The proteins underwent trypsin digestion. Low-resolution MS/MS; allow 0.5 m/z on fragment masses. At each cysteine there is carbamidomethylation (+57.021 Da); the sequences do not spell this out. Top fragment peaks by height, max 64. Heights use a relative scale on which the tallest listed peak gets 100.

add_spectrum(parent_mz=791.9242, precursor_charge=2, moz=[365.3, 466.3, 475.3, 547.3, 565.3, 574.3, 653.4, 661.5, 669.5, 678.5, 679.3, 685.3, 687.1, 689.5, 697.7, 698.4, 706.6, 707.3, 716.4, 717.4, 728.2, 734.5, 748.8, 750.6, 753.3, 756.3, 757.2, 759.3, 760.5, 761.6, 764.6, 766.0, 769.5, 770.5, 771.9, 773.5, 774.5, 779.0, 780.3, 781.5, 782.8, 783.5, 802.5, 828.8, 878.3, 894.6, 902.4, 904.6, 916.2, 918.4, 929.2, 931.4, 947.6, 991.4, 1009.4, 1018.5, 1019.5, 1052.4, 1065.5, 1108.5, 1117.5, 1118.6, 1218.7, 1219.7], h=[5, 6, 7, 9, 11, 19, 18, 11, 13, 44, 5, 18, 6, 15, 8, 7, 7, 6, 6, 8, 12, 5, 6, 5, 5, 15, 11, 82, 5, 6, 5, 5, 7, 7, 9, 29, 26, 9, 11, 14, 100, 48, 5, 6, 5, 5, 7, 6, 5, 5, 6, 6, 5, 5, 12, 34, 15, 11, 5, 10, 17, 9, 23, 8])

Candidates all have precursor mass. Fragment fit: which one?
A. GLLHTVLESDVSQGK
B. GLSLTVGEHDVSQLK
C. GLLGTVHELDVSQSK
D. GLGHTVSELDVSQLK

GLGHTVSELDVSQLK, option D.

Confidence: almost certain, 99%
Annotated peaks: y4 475.3, y5 574.3, y6 689.5, y7 802.5, y8 931.4, y9 1018.5, y10 1117.5, y11 1218.7, y12 2+ 678.5, b4 365.3, b6 565.3, b8 781.5, b9 894.6, b10 1009.4, b11 1108.5, y12-H2O 2+ 669.5, b6-H2O 547.3, b10-H2O 991.4, a8 753.3, p-H2O 2+ 782.8, y9 isotope 1019.5, y10 isotope 1118.6, y11 isotope 1219.7